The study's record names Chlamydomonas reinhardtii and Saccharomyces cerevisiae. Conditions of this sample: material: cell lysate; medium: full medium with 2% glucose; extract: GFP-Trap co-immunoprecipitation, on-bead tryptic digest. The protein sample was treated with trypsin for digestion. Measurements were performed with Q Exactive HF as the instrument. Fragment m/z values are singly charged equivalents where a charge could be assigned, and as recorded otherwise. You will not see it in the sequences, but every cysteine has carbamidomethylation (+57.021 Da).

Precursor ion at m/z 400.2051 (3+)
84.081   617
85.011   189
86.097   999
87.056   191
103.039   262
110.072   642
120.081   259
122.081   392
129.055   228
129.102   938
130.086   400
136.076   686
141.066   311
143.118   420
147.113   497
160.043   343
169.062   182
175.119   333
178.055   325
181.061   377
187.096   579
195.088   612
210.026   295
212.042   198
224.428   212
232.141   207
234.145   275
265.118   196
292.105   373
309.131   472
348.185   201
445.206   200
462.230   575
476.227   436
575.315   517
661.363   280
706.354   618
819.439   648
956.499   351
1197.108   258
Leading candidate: ANGHLMLNNSK
Reliability: near certain, 99%
Modifications: none
Formula: C49H83N17O16S
Explained intensity: 58%
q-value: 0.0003
Protein: Leucine--tRNA ligase, cytoplasmic (CDC60, P26637)
Species: Saccharomyces cerevisiae
Precursor neutral mass: 1197.593 Da
Order not shown by the fragments: A1-G3
Ions assigned: 147.113 (y1), 234.145 (y2), 348.185 (y3), 462.230 (y4), 575.315 (y5), 706.354 (y6), 819.439 (y7), 956.499 (y8), 129.102 (y1-H2O), 130.086 (y1-NH3), 445.206 (y4-NH3), 169.062 (b2-NH3), 476.227 (b5-NH3), 195.088 (int(GH)), 309.131 (int(NGH)), 84.081 (imm K-NH3), 86.097 (imm L/I), 87.056 (imm N), 110.072 (imm H)